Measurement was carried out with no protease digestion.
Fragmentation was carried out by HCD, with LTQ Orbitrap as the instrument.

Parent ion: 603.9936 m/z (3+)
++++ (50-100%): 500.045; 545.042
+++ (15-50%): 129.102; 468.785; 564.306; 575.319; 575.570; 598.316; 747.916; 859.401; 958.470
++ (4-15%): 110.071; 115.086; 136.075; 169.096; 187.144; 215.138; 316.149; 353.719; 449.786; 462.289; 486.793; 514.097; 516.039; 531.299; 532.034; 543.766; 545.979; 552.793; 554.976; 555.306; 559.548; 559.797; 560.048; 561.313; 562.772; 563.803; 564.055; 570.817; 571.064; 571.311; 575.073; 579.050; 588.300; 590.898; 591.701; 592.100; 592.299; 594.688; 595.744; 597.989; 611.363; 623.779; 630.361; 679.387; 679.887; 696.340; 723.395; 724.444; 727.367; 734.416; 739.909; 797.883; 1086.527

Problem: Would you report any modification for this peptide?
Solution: Nope.

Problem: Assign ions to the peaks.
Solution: 110.071 -> Imm-H, 136.075 -> Imm-Y, 316.149 -> y3, 353.719 -> b6-H2O++, 543.766 -> y9++, 597.989 -> precursor-H2O+++, 598.316 -> precursor-NH3+++, 611.363 -> b5, 679.387 -> b11++, 679.887 -> b11++ isotope, 696.340 -> y6, 724.444 -> b6, 747.916 -> b12++, 859.401 -> y7, 958.470 -> y8, 1086.527 -> y9

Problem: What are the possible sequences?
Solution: QRTPKIQVYSRHPAE
Certainty: high, 99%

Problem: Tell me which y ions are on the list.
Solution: y3, y6, y7, y8 and y9.